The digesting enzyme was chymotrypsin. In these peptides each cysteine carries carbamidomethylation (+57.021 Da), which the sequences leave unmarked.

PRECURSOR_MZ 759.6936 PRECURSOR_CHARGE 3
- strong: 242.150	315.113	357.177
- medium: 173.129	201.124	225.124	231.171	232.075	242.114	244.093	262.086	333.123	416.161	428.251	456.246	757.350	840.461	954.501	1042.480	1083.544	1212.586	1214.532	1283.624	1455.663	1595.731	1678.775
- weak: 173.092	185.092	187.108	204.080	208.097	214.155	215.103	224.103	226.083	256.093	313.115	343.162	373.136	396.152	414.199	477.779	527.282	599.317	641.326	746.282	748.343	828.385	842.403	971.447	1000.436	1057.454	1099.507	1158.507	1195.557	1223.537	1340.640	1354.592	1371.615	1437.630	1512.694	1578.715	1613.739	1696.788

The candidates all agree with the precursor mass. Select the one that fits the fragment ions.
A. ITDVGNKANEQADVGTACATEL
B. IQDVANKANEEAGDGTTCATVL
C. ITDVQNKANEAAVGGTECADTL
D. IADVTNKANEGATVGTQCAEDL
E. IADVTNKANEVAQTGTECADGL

It's B: IQDVANKANEEAGDGTTCATVL. Match counts for b and y ions: 0 for A, 16 for B, 0 for C, 0 for D and 0 for E.

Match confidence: very high, 99%
What each peak is:
231.17  y2
1437.63  y14
242.15  b2
357.18  b3
456.25  b4
527.28  b5
641.33  b6
840.46  b8
954.50  b9
1083.54  b10
1212.59  b11
1283.62  b12
1340.64  b13
1455.66  b14
1512.69  b15
1613.74  b16
225.12  b2-NH3
1195.56  b11-NH3
748.34  b15-NH3++
1595.73  b16-H2O
1696.79  b17-H2O
214.16  a2
428.25  a4
173.09  internal AT
173.13  internal TV-CO
187.11  internal DV-CO
201.12  internal TV
204.08  internal CA-CO
215.10  internal DV
232.08  internal CA
244.09  internal QD
262.09  internal TC
315.11  internal TCA-H2O
333.12  internal TCA
343.16  internal QDV
373.14  internal NEE
414.20  internal QDVA